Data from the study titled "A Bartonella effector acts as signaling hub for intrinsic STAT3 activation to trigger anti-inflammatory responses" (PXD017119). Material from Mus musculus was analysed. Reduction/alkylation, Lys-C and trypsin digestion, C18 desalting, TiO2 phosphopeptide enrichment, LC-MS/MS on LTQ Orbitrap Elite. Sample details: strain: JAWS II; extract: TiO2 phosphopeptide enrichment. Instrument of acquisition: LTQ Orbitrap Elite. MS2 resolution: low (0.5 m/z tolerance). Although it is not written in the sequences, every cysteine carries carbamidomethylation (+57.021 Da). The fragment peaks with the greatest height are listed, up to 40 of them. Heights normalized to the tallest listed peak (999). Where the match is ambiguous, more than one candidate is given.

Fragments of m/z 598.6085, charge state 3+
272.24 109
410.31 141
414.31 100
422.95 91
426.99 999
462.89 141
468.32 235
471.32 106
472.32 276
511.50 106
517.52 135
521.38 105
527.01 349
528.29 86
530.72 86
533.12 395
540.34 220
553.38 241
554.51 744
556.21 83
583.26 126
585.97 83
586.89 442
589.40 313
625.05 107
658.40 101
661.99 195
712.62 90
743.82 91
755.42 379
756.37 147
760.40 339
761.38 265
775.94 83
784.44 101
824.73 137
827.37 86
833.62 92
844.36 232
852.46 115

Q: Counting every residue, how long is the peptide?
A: Residues: 16.

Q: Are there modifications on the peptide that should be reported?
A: Reportable modification: yes; phosphorylation on T8.

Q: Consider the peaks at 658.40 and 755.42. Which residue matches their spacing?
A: gap=97.02; residue=proline (P); residue mass=97.05

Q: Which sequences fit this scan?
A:
1. KSNDTSQT[Phospho]PPGETVPR [0.90]
2. KSNDTS[Phospho]QTPPGETVPR [0.05]
The site of the modification is ambiguous.

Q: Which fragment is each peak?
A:
* 272.24 = y2
* 422.95 = b8-98^2
* 426.99 = y8^2
* 462.89 = b8-18^2
* 468.32 = y9-98^2
* 471.32 = b9-98^2
* 472.32 = y4
* 517.52 = y9^2
* 528.29 = b5-18
* 625.05 = y11^2
* 658.40 = y6
* 661.99 = b12^2
* 712.62 = b13^2 or b14-98^2
* 755.42 = y7
* 756.37 = y7 M+1
* 784.44 = y15-98^2
* 833.62 = y15^2
* 844.36 = b8-98
* 852.46 = y8